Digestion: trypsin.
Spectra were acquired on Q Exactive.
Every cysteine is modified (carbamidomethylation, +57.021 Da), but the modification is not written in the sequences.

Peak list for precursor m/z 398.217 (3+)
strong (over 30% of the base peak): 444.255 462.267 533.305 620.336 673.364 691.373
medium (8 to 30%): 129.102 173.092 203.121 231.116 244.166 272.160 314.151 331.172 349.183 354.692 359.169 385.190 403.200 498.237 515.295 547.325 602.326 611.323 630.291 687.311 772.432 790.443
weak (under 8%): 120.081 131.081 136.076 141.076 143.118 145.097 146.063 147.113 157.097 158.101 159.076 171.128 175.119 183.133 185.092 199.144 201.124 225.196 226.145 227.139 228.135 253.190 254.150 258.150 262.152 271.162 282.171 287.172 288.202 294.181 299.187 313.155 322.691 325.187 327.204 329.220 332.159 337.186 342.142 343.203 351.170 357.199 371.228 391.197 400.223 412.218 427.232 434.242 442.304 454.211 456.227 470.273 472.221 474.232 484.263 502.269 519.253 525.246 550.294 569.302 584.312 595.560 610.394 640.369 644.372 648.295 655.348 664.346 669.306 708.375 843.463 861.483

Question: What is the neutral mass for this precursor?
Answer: By the relation M = (m/z − 1.00728) × 3, M is 1191.629 Da.

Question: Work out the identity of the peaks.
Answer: y1 +R at 175.12, y2 +S at 262.15, y3 +S at 349.18, y4 +L at 462.27, y5 +A at 533.31, y6 +S at 620.34, y7 +A at 691.37, y8 +V at 790.44, y9 +A at 861.48, b2 +MV at 231.12, b4 +TA at 403.20, b5 +V at 502.27, y3-H2O at 331.17, y4-H2O at 444.26, y5-H2O at 515.30, y5-H2O++ at 258.15, y6-H2O at 602.33, y7-H2O at 673.36, y7-H2O++ at 337.19, y8-H2O at 772.43, y9-H2O at 843.46, b3-H2O at 314.15, b4-H2O at 385.19, b5-H2O at 484.26, a2 at 203.12, internal AS-CO at 131.08, internal TA-CO at 145.10, internal AS at 159.08, internal TA at 173.09, internal VT at 201.12, internal VTA-H2O at 254.15, internal VTA at 272.16, internal VTAV at 371.23

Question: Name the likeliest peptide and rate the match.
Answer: MVTAVASALSSR, probability 99%